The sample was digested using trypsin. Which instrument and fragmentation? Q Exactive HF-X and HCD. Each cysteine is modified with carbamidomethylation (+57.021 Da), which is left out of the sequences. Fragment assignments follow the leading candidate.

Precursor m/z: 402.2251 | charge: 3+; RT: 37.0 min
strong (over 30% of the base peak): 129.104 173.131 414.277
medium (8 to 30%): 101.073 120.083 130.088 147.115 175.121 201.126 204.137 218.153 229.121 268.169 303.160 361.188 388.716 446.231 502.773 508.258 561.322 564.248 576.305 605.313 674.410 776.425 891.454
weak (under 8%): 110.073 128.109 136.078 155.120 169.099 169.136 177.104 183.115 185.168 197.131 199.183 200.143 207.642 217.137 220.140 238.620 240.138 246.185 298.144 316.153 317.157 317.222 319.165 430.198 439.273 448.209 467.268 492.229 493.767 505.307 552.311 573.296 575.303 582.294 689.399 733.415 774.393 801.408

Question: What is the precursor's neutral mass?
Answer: 1203.653 Da, where the mass equals 3 times (m/z − 1.00728).

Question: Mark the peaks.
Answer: 147.115 [y1 +K], 204.137 [y2 +G], 319.165 [y3 +N[Deamidated]], 448.209 [y4 +E], 576.305 [y5 +K], 689.399 [y6 +L], 776.425 [y7 +S], 388.716 [y7^2], 891.454 [y8 +D], 446.231 [y8^2], 502.773 [y9^2 +L], 552.311 [y10^2 +V], 201.126 [b2 +TV], 129.104 [y1-H2O], 130.088 [y1-NH3], 430.198 [y4-H2O], 493.767 [y9-H2O^2], 183.115 [b2-H2O], 173.131 [a2], 229.121 [internal-LD], 298.144 [internal-LDS-H2O], 316.153 [internal-LDS]

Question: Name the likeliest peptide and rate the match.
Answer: TVLDSLKEN[Deamidated]GK
Certainty: 99%
Could also be: none in contention

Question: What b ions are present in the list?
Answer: b2.

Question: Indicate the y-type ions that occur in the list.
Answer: y1, y2, y3, y4, y5, y6, y7, y8, y9 and y10.

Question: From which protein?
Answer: Phosphopentomutase (deoB, A0AAW9JTJ2, Carnobacterium maltaromaticum), residues 219 to 229.